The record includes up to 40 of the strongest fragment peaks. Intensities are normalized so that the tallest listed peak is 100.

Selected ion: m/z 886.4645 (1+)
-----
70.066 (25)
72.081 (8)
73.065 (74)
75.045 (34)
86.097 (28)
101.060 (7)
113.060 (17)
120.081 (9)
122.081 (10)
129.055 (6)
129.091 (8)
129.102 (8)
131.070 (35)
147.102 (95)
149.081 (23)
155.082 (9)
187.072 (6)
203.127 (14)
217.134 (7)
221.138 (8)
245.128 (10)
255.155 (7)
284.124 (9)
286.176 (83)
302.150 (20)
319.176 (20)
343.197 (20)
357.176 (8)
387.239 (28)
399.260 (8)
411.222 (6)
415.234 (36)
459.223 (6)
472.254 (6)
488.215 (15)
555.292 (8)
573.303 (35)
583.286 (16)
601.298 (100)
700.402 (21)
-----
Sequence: GEPFGLPGL, 0.99
Modified residues: none; Mass error: -2.7 ppm; Matched intensity: 46%; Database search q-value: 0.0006; Stretches of unproven order: G1-E2, F4-G5, P7-L9
What each peak is:
ion	m/z
b6	601.298
y3	286.176
int(PFGL)	415.234
a6	573.303
imm L/I	86.097
imm P	70.066
y7	700.402
int(PFG)	302.150
b6-H2O	583.286
b5	488.215
imm F	120.081
b3	284.124
y4	399.260
b2	187.072

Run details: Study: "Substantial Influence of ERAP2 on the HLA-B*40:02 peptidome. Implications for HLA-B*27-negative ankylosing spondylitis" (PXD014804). Source organism: Homo sapiens. The sample: strain: HMy2.C1R transfected with HLA-B*40:02; material: B lymphoblastoid cells; extract: HLA class I-bound peptides (W6/32 immunoaffinity, acid elution). No enzymatic digestion preceded the measurement of these peptides. Fragmentation: HCD; instrument: Q Exactive.